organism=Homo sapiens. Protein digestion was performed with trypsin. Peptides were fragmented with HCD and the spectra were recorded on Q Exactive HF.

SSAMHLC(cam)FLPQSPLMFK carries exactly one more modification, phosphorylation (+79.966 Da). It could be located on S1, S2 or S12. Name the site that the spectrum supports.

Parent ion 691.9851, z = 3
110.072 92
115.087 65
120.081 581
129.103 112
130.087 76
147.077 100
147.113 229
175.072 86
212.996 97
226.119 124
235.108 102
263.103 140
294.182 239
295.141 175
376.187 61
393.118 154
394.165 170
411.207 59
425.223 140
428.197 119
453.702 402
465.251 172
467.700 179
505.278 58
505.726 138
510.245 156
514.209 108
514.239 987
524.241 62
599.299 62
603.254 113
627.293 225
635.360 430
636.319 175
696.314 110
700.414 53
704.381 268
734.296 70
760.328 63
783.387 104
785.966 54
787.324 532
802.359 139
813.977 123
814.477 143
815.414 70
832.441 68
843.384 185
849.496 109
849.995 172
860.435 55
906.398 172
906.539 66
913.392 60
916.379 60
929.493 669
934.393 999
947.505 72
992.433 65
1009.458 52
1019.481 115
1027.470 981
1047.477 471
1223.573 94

Localized to S12: SSAMHLC(cam)FLPQS(ph)PLMFK. A fit to y8++ at 514.239, b8 at 934.393 and y8 at 1027.470 is obtained with S12 and not with S2. Evidence: y8++ at 514.239, b8 at 934.393 and y8 at 1027.470. Fits S12. Does not fit S1.

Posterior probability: 99%
Interpreted peaks:
  147.11 y1 +K
  294.18 y2 +F
  425.22 y3 +M
  635.36 y5 +PL
  802.36 y6 +S(ph)
  1027.47 y8 +PQ
  514.24 y8++
  175.07 b2 +SS
  514.21 b5 +AMH
  627.29 b6 +L
  787.32 b7 +C(cam)
  394.17 b7++
  934.39 b8 +F
  467.70 b8++
  1047.48 b9 +L
  524.24 b9++
  129.10 y1-H2O
  130.09 y1-NH3
  704.38 y6-H3PO4
  832.44 y7-H3PO4
  913.39 y7-NH3
  929.49 y8-H3PO4
  1009.46 y8-H2O
  465.25 y8-H3PO4++
  505.73 y8-NH3++
  916.38 b8-H2O
  147.08 a2
  599.30 a6
  906.40 a8
  1019.48 a9
  226.12 internal PQ
  393.12 internal PQS(ph)
  603.25 internal PQS(ph)PL
  734.30 internal PQS(ph)PLM
  110.07 immonium H
  120.08 immonium F